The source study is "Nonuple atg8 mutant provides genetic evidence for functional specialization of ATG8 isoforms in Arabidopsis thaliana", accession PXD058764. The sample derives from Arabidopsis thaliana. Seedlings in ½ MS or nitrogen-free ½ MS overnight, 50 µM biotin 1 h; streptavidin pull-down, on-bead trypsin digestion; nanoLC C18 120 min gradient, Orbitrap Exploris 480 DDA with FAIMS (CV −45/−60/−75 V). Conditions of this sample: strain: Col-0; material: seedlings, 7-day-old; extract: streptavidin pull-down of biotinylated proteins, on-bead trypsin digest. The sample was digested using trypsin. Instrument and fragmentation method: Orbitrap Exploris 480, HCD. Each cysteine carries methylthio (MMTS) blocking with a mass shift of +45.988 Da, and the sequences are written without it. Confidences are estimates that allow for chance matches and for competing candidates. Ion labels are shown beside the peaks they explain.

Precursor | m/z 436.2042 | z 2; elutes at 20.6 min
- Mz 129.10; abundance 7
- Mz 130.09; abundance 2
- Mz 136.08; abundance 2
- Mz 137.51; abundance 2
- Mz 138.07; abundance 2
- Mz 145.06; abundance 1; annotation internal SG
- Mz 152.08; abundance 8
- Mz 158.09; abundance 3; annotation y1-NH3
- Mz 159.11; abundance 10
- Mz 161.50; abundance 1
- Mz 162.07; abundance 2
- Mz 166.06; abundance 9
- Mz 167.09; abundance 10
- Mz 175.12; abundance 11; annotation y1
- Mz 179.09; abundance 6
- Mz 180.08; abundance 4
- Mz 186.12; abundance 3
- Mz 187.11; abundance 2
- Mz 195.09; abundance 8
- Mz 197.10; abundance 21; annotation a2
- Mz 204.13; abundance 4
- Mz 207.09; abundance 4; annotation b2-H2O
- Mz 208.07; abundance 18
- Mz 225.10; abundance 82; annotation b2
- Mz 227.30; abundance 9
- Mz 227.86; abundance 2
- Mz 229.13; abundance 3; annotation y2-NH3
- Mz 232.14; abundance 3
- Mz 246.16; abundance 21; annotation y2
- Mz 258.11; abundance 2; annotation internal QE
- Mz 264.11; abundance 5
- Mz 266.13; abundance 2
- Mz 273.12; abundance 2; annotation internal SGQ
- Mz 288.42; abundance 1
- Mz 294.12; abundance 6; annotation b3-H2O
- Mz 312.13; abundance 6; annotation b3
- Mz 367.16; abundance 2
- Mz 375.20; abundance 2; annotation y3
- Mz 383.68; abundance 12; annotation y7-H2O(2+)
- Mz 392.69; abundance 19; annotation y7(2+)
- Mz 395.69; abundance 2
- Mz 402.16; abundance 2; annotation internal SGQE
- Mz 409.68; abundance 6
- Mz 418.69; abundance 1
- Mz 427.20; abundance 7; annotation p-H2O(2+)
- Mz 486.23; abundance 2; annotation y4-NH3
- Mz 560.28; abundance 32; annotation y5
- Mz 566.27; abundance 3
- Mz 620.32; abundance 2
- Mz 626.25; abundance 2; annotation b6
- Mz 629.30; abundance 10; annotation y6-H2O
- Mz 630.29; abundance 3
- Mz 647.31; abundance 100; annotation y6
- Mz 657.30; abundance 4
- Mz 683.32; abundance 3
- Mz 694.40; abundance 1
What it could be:
1. SHSGQEAR (confidence 99%)
Precursor mass error: -0.6 ppm
Share of listed intensity explained: 70%
Observed mass: 870.394 Da
Specificity: one end was not made by the enzyme
Order not shown by the fragments: G4-Q5